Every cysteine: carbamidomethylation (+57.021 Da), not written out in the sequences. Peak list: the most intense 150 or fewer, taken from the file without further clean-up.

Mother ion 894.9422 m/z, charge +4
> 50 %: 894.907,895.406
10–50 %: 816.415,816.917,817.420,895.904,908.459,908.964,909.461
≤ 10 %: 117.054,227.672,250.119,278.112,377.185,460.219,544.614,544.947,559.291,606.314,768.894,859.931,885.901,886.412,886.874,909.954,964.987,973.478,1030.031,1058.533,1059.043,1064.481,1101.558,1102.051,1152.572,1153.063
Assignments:
  816.415 y14++
  544.614 y14+++
  859.931 y15++ +S
  908.459 y16++ +P
  1101.558 y20++
  278.112 b2+ +NY
  377.185 b3+ +V
  1064.481 b9+
  460.219 b4-H2O+
  559.291 b5-H2O+
  250.119 a2+
  544.947 y14+++ isotope
  816.917 y14++ isotope
  817.420 y14++ 2nd isotope
  908.964 y16++ isotope
  909.461 y16++ 2nd isotope
  1102.051 y20++ isotope
Likeliest peptide: NYVTVMQNNPLTSGLEPSPPQCDYIRPSLTGK
Certainty: low, 60%
Not ruled out: none in contention
Observed mass: 3575.740 Da

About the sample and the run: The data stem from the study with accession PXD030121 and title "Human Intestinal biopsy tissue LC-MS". The sample comes from Homo sapiens. Conditions of this sample: material: colon biopsy tissue; clinical group: severe ulcerative colitis; treatment: none (no infliximab history). Protein cleavage by trypsin. Spectra were recorded on Orbitrap Exploris 480 using HCD fragmentation.